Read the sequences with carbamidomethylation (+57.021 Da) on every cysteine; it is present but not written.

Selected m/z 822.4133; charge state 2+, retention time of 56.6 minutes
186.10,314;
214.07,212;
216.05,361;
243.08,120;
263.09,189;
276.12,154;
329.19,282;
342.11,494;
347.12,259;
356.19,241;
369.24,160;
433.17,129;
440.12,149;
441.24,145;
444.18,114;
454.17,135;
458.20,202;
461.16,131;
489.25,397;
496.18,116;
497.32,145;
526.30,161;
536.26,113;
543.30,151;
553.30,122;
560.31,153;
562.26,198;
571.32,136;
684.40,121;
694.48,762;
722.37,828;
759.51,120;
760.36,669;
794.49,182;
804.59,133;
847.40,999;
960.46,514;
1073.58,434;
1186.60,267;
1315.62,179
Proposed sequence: SQLELLISPTCSCK[+8.0142] [secure]
PTMs: a heavy SILAC label on K14
Elemental formula: C62[13C]6H118N16[15N]2O24S2
Calculated mass: 1642.8150 Da
Precursor error: -1.8 ppm
Protein match: Sister chromatid cohesion protein PDS5 homolog A (PDS5A, Q29RF7)
Residues: 571-584
Taxon: Homo sapiens
Labelled peaks: 216.05: b2; 329.19: b3; 440.12: b4-18; 458.20: b4; 543.30: a5; 553.30: b5-18; 562.26: y4; 571.32: b5; 684.40: b6; 760.36: y6; 847.40: y7; 960.46: y8; 1073.58: y9; 1186.60: y10; 1315.62: y11

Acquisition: The sample was prepared from Homo sapiens. Sample details: strain: HEK293 Flp-In T-REx; material: whole cell lysate; medium: SILAC DMEM high glucose with 10% dialyzed FBS; time: 72 h after siRNA transfection; silac mix: TRABD siRNA versus non-targeting siRNA. Digestion enzyme: trypsin. The spectra come from Orbitrap Ascend, and fragmentation was by HCD. Fragment masses are of low resolution, good to about 0.5 m/z.